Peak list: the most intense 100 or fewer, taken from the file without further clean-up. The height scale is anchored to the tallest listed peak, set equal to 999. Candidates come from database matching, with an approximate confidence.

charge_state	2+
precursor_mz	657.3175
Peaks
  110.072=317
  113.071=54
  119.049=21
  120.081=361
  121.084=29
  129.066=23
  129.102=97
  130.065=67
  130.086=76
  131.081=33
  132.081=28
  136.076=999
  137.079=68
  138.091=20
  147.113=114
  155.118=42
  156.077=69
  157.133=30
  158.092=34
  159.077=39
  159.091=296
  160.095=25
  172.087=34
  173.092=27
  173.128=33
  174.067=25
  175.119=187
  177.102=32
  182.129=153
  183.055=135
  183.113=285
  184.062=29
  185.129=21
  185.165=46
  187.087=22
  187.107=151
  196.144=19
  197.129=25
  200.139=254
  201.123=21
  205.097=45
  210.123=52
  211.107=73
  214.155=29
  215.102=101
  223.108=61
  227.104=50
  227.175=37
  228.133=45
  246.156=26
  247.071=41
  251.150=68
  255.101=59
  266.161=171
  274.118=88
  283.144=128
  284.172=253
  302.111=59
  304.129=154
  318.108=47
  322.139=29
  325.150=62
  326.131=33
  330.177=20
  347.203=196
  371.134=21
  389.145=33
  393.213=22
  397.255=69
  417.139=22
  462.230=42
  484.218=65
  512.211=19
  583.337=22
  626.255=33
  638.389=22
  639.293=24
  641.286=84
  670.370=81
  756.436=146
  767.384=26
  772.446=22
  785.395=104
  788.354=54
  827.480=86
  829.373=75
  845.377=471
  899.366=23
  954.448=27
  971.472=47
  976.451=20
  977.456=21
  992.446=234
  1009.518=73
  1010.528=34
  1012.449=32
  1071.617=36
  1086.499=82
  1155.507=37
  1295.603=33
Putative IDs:
1. QVDWDSWLHK [very strong]
Mods: none | Calculated mass: 1312.6200 Da | Error: +0.3 ppm | Cleavages seen: 8 of 9 | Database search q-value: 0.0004 | Protein: Leukotriene A-4 hydrolase isoform X1 (LOC118266432, A0A9R0EHW0) | Location: 512-521 | Species: Spodoptera frugiperda | Precursor neutral mass: 1312.620 Da
What each peak is:
  147.113 y(1)+
  284.172 y(2)+
  397.255 y(3)+
  583.337 y(4)+
  670.370 y(5)+
  785.395 y(6)+
  971.472 y(7)+
  1086.499 y(8)+
  228.133 b(2)+
  129.102 y(1)-H2O+
  130.086 y(1)-NH3+
  266.161 y(2)-H2O+
  767.384 y(6)-H2O+
  954.448 y(7)-NH3+
  210.123 b(2)-H2O+
  211.107 b(2)-NH3+
  325.150 b(3)-H2O+
  326.131 b(3)-NH3+
  512.211 b(4)-NH3+
  626.255 b(5)-H2O+
  899.366 b(7)-H2O+
  1012.449 b(8)-H2O+
  200.139 a(2)+
  371.134 internal WDS-H2O
  389.145 internal WDS
  417.139 internal DWD
  110.072 imm. H
  159.091 imm. W
  160.095 imm. W M+1

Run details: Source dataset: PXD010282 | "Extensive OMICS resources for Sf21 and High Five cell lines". Species listed for the study: Spodoptera frugiperda and Trichoplusia ni. Sample conditions: strain: Sf21; material: cells; extract: tryptic peptides, high pH reversed-phase prefractionated; method: MaxQuant Andromeda peak list, HCD FTMS. The peptides result from digestion with trypsin. Peaks come from MaxQuant's processed lists, in which most multiply charged fragments are given as 1+.